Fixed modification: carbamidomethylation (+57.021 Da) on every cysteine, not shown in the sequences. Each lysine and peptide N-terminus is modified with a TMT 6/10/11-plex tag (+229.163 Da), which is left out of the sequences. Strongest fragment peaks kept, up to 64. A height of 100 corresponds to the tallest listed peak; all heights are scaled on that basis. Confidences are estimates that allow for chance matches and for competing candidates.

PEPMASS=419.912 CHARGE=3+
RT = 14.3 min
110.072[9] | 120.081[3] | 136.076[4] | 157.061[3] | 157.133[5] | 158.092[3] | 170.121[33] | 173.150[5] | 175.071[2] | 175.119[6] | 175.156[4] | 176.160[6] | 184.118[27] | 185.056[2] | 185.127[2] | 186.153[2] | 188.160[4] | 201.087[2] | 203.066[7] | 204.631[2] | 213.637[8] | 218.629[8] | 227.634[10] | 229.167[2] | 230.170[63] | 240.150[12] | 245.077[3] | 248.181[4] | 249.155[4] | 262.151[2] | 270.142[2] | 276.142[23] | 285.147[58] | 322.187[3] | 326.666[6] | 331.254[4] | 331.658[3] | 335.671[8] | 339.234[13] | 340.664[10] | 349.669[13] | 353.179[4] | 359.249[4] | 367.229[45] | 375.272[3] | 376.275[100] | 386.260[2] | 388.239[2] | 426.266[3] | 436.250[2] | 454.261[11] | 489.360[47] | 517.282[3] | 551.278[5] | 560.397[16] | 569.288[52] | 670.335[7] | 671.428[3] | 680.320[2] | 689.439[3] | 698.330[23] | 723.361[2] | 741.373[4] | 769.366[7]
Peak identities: 376.28 y1 +K, 489.36 y2 +L, 560.40 y3 +A, 689.44 y4 +E, 367.23 b1 +H, 184.12 b1++, 454.26 b2 +S, 227.63 b2++, 569.29 b3 +D, 285.15 b3++, 698.33 b4 +E, 349.67 b4++, 769.37 b5 +A, 359.25 y1-NH3, 671.43 y4-H2O, 436.25 b2-H2O, 218.63 b2-H2O++, 551.28 b3-H2O, 276.14 b3-H2O++, 680.32 b4-H2O, 340.66 b4-H2O++, 339.23 a1, 426.27 a2, 670.34 a4, 741.37 a5, 157.13 int. AL-CO, 175.07 int. SD-CO, 185.06 int. SD-H2O, 185.13 int. AL, 201.09 int. EA, 203.07 int. SD, 245.08 int. DE, 110.07 H immonium, 230.17 intact tag
Candidate: HSDEALK
Confidence: 0.99
Elemental formula: C49[13C]8H94N12[15N]2O17
Theoretical neutral mass: 1256.7130 Da
Intensity explained: 80%
Bond coverage: 6 of 6
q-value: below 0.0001
Protein: Tetraspanin-31 (TSPAN31, Q12999)
Species: Homo sapiens

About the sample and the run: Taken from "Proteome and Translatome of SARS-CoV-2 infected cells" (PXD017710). Sample source (organism): Homo sapiens. Sample details: run type: fraction series; material: cells; fraction: 2. The peptides come from proteins digested with trypsin. Instrument = Q Exactive HF; fragmentation = HCD.